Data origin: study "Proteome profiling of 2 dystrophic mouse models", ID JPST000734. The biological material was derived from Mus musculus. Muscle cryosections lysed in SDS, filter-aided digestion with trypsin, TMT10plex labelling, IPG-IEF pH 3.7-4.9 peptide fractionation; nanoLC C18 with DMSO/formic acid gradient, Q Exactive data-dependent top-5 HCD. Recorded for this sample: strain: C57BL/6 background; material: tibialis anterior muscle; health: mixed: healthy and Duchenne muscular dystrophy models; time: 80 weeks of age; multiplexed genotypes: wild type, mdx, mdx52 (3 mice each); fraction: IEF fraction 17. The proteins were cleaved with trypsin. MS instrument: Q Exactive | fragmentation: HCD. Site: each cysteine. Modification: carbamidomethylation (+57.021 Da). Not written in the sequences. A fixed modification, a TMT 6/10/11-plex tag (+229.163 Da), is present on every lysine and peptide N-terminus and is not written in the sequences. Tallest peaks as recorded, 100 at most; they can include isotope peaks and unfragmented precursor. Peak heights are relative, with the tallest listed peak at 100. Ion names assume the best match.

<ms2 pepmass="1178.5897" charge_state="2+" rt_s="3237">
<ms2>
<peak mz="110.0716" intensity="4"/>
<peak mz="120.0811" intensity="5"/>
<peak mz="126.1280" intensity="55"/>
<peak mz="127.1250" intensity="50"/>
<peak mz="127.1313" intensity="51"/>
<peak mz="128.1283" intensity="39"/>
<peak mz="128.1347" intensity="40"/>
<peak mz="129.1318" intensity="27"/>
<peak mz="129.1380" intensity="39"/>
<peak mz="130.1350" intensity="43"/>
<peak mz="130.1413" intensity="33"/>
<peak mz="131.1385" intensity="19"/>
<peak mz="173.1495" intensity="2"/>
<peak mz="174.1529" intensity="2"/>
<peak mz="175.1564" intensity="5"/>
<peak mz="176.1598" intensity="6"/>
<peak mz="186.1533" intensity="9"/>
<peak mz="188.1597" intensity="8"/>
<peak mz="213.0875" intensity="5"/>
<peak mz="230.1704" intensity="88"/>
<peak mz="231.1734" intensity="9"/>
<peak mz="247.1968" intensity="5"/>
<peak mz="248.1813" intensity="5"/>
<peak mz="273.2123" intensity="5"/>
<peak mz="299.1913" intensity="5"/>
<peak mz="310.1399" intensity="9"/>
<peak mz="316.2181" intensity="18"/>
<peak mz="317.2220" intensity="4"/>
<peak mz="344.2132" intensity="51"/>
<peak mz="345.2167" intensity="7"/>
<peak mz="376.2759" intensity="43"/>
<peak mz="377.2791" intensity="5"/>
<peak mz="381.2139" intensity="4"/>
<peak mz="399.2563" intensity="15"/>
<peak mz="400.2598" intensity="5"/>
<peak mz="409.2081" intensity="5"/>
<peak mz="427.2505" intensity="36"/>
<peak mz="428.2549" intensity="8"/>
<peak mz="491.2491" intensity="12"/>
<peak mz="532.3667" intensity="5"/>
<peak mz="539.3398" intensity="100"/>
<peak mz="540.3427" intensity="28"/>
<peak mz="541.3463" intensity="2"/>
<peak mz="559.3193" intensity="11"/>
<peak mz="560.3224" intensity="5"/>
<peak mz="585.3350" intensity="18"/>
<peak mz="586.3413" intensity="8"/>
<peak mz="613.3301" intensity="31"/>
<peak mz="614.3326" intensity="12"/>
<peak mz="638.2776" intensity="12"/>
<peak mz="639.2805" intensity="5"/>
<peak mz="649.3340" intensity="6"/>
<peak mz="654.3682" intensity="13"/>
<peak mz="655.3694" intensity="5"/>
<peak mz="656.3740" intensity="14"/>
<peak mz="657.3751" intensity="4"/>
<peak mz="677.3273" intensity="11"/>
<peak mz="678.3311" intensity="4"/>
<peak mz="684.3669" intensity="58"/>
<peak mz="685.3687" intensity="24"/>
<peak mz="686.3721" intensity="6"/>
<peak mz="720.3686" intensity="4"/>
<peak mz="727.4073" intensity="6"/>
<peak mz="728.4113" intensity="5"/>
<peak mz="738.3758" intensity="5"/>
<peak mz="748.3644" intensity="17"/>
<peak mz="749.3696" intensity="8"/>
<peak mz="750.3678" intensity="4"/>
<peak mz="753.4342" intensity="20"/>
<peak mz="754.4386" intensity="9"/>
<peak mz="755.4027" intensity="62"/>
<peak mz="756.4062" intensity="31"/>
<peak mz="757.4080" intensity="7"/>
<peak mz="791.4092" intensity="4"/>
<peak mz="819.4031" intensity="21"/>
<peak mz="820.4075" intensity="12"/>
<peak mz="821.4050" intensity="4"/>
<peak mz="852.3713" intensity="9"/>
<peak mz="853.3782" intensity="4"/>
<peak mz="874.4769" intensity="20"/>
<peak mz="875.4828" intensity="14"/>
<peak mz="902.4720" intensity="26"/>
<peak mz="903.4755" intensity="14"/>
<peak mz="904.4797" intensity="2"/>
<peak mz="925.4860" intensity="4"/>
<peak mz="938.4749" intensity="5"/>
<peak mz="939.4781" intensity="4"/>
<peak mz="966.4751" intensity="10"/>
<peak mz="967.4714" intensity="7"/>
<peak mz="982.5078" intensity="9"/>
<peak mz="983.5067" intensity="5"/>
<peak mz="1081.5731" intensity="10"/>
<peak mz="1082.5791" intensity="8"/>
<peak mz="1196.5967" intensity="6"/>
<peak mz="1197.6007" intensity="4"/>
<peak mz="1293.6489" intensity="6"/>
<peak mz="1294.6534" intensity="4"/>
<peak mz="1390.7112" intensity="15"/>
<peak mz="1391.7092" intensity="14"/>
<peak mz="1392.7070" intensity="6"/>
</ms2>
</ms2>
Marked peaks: 120.0811 -> F immonium; 126.1280 -> reporter ion; 127.1250 -> reporter ion; 127.1313 -> reporter ion; 128.1283 -> reporter ion; 128.1347 -> reporter ion; 129.1318 -> reporter ion; 129.1380 -> reporter ion; 130.1350 -> reporter ion; 130.1413 -> reporter ion; 131.1385 -> reporter ion; 230.1704 -> whole tag; 231.1734 -> whole tag+i; 310.1399 -> internal PPD; 316.2181 -> a1; 317.2220 -> a1+i; 344.2132 -> b1; 345.2167 -> b1+i; 376.2759 -> y1; 377.2791 -> y1+i; 409.2081 -> internal PPDV; 427.2505 -> b2-CH4SO; 428.2549 -> b2-CH4SO+i; 491.2491 -> b2; 539.3398 -> y2; 540.3427 -> y2+i; 541.3463 -> y2+2i; 613.3301 -> b3-CH4SO; 614.3326 -> b3-CH4SO+i; 649.3340 -> a3; 654.3682 -> y3; 655.3694 -> y3+i; 677.3273 -> b3; 678.3311 -> b3+i; 684.3669 -> b4-CH4SO; 685.3687 -> b4-CH4SO+i; 686.3721 -> b4-CH4SO+2i; 720.3686 -> a4; 748.3644 -> b4; 749.3696 -> b4+i; 750.3678 -> b4+2i; 753.4342 -> y4; 754.4386 -> y4+i; 755.4027 -> b5-CH4SO; 756.4062 -> b5-CH4SO+i; 757.4080 -> b5-CH4SO+2i; 791.4092 -> a5; 819.4031 -> b5; 820.4075 -> b5+i; 821.4050 -> b5+2i; 902.4720 -> b6-CH4SO; 903.4755 -> b6-CH4SO+i; 904.4797 -> b6-CH4SO+2i; 925.4860 -> y6; 938.4749 -> a6; 939.4781 -> a6+i; 966.4751 -> b6; 967.4714 -> b6+i; 982.5078 -> y7; 983.5067 -> y7+i; 1081.5731 -> y8; 1082.5791 -> y8+i; 1196.5967 -> y9; 1197.6007 -> y9+i; 1293.6489 -> y10; 1294.6534 -> y10+i; 1390.7112 -> y11; 1391.7092 -> y11+i; 1392.7070 -> y11+2i
Call: NM[Oxidation]WAAFPPDVGGN[Deamidated]VDYK
How sure: 95%
Not ruled out: n/a
Modifications: oxidation on M2 and deamidation on N13
Formula: C102[13C]8H160N22[15N]2O31S
Cleavages seen: 15 of 16
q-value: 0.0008